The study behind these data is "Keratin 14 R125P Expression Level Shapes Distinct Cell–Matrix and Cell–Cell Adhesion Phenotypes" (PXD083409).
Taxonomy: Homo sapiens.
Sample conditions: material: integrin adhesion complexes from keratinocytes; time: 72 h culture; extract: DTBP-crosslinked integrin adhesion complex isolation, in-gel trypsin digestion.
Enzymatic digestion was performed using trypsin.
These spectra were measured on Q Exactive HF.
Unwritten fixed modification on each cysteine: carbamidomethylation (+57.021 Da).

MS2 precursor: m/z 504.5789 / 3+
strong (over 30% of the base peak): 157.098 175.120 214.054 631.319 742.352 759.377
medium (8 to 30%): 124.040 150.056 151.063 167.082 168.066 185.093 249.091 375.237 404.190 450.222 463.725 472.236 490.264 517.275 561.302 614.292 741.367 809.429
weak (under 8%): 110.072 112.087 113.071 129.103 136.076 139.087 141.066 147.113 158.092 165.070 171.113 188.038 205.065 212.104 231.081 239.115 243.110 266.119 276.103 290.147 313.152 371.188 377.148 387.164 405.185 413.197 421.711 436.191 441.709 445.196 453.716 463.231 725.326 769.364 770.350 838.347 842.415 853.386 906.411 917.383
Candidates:
- THQGENNGLAN[Deamidated]SIR	likely, 75%
Fragment ions: 175.120: y1 | 375.237: y3 | 490.264: y4 | 561.302: y5 | 239.115: b2 | 838.347: b8 | 158.092: y1-NH3 | 110.072: immonium H | 112.087: immonium R-NH3